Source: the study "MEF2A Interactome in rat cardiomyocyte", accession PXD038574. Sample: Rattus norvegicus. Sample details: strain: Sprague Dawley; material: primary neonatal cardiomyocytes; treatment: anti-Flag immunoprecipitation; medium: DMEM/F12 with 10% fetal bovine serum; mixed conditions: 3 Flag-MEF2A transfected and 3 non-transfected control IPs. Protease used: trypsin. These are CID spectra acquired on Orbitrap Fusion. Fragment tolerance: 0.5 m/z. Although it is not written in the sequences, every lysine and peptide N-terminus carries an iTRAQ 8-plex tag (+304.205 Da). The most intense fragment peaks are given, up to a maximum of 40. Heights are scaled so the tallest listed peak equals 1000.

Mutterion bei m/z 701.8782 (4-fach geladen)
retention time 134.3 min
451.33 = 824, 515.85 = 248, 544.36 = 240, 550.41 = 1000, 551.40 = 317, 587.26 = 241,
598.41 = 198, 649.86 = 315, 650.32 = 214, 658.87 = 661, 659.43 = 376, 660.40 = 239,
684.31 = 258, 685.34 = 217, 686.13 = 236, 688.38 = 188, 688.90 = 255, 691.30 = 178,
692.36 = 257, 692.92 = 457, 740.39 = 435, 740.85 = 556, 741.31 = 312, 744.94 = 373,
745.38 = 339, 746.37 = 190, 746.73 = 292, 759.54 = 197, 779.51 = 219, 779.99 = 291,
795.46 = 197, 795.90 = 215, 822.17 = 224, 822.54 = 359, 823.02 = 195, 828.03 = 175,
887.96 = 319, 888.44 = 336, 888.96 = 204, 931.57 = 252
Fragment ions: 451.33 y1, 550.41 y2, 551.40 y2 M+1, 649.86 b10-H2O^2+, 658.87 b10^2+, 744.94 y10^2+, 759.54 b4, 795.90 y11^2+, 888.44 y13^2+, 931.57 b6
Best candidate: EILVGDVGQTVDDPYTTFVK
Estimated probability: 90%
Could also be: none found
Modified residues: only the fixed ones; Chemical formula: C113[13C]14H202N28[15N]2O40; Calculated monoisotopic mass: 2803.5105 Da; Error: -9.5 ppm; Intensity explained: 36%; Cleavages seen: 7 of 19; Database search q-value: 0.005; Observed mass: 2803.484 Da